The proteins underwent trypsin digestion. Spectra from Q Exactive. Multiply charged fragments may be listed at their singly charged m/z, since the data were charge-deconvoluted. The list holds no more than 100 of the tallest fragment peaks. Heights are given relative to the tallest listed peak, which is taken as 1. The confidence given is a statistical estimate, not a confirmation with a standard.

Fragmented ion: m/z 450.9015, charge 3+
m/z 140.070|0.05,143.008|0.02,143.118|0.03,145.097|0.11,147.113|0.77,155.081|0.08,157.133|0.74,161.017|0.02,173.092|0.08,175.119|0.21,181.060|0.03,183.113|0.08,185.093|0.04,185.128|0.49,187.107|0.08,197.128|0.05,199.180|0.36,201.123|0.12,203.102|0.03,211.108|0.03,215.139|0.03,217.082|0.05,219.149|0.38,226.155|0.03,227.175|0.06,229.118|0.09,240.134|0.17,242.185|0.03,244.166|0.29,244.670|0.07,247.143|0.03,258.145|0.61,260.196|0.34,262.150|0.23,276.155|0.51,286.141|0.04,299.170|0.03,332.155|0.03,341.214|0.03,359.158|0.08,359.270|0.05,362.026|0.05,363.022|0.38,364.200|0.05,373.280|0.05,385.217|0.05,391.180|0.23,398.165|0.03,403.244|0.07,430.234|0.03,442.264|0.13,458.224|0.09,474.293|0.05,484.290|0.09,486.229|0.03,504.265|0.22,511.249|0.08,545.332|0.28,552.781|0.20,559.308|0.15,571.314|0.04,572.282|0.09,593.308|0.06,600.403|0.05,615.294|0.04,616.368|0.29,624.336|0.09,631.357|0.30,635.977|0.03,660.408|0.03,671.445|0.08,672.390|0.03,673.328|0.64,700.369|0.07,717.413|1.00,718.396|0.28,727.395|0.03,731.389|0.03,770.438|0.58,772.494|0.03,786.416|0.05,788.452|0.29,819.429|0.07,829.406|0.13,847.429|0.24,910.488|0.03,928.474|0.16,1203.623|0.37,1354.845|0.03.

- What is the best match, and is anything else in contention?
  FVRIDSEIDEK (confidence 99%)

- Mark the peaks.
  {"y1": 147.11, "a2": 219.15, "b2": 247.14, "y2-H2O": 258.15, "y2": 276.16, "RID internal": 385.22, "y3": 391.18, "b3": 403.24, "VRID internal": 484.29, "y4": 504.27, "y9²⁺": 552.78, "y10-H2O²⁺": 593.31, "y5-H2O": 615.29, "b5": 631.36, "b6-H2O": 700.37, "b6": 718.40, "a7": 819.43, "b7": 847.43, "y10": 1203.62}

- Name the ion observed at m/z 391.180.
  The m/z 391.180 peak is y3, meaning the last 3 residues (DEK), charge 1+.

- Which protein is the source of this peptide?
  AMPK1_CBM domain-containing protein (CELE_F46H5.7, H2L049), residues 220 to 230.

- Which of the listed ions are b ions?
  b2, b3, b5, b6 and b7.

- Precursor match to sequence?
  The m/z should be 450.9015 in theory, so the error is 0.0 ppm.